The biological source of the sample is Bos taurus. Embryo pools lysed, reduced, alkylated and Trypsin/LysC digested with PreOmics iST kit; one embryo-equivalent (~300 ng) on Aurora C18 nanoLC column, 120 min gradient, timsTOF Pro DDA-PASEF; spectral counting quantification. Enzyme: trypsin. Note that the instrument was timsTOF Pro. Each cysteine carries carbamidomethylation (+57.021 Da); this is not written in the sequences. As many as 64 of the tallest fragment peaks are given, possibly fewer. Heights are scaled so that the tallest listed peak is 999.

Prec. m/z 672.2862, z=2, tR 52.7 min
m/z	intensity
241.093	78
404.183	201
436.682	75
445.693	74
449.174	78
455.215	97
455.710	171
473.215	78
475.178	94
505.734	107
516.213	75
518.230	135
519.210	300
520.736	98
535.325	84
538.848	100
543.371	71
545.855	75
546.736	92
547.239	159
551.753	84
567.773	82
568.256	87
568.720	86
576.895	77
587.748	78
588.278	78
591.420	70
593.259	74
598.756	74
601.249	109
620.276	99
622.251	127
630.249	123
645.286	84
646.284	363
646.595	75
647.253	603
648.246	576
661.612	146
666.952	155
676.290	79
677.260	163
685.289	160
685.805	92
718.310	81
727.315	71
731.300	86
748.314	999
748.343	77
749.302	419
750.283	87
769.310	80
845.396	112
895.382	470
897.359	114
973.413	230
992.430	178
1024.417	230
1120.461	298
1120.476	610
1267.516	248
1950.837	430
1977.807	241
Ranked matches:
* IPCHCGAVNCR	60%
Precursor neutral mass: 1342.558 Da
Ions assigned: b8 = 895.382, y8 = 973.413